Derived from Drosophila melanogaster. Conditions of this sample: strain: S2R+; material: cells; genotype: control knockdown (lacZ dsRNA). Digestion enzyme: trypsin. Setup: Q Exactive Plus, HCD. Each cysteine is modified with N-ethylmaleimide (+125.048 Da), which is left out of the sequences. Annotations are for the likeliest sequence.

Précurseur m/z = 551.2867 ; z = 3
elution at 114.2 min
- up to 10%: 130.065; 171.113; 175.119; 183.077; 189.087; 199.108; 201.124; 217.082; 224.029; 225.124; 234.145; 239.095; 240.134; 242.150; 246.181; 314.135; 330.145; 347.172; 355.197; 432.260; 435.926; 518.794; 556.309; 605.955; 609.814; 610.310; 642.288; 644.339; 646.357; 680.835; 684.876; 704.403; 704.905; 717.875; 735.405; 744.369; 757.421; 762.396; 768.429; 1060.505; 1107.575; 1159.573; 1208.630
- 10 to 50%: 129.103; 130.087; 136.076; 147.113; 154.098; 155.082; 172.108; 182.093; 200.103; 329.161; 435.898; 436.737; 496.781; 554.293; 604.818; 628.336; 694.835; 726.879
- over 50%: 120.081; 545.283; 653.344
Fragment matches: 147.113 [y1], 246.181 [y2], 432.260 [y7 2+], 496.781 [y8 2+], 1107.575 [y9], 554.293 [y9 2+], 1208.630 [y10], 604.818 [y10 2+], 653.344 [y11 2+], 435.898 [y11 3+], 726.879 [y12 2+], 762.396 [y13 2+], 200.103 [b2], 347.172 [b3], 129.103 [y1-H2O], 130.087 [y1-NH3], 225.124 [y4-NH3 2+], 644.339 [y11-H2O 2+], 717.875 [y12-H2O 2+], 182.093 [b2-H2O], 183.077 [b2-NH3], 329.161 [b3-H2O], 330.145 [b3-NH3], 642.288 [b6-H2O], 694.835 [b12-H2O 2+], 744.369 [b13-H2O 2+], 172.108 [a2], 545.283 [prec-H2O 3+], 171.113 [int. PT-CO], 189.087 [int. TD-CO], 199.108 [int. PT], 217.082 [int. TD], 242.150 [int. QI], 314.135 [int. PTD], 120.081 [imm F], 136.076 [imm Y]
Hits:
  QAFPTDEQIRGYVK (confidence 0.99)
Formula: C74H114N20O23
Calculated mass: 1650.8366 Da
Matched intensity: 77%
Bond coverage: 9 of 13
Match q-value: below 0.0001